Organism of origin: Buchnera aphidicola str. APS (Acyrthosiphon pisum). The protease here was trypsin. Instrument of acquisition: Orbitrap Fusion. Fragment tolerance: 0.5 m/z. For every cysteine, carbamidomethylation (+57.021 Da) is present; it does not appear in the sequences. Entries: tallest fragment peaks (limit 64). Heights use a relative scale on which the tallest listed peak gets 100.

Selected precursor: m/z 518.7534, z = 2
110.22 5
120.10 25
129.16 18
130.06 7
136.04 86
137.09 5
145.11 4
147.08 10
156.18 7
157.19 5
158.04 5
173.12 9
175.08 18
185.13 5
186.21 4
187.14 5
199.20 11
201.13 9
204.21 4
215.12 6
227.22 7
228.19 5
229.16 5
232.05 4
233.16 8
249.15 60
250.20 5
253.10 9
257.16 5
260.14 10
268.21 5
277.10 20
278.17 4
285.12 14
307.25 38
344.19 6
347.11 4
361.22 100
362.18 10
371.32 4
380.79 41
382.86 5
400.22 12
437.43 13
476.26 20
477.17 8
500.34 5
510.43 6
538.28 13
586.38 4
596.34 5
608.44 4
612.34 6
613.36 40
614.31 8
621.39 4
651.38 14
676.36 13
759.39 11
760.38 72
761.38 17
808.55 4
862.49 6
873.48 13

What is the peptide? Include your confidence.
YLFHDWR
Match probability: 0.99

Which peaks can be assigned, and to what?
H immonium (110.22), F immonium (120.10), y1 (175.08), a2 (249.15), b2-NH3 (260.14), b2 (277.10), y4(2+) (307.25), y2-NH3 (344.19), y2 (361.22), y2 iso1 (362.18), y5(2+) (380.79), y6(2+) (437.43), y3 (476.26), y3 iso1 (477.17), y4-NH3 (596.34), y4 (613.36), y4 iso1 (614.31), b5 (676.36), y5 (760.38), y5 iso1 (761.38), b6 (862.49), y6 (873.48)

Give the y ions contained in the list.
y1, y2, y3, y4, y5 and y6.

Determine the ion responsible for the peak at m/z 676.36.
The signal at m/z 676.36 is annotated b5: the first 5 residues (YLFHD), charge 1+.

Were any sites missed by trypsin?
None.

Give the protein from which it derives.
3-isopropylmalate dehydratase small subunit (leuD, P56935), residues 41 to 47.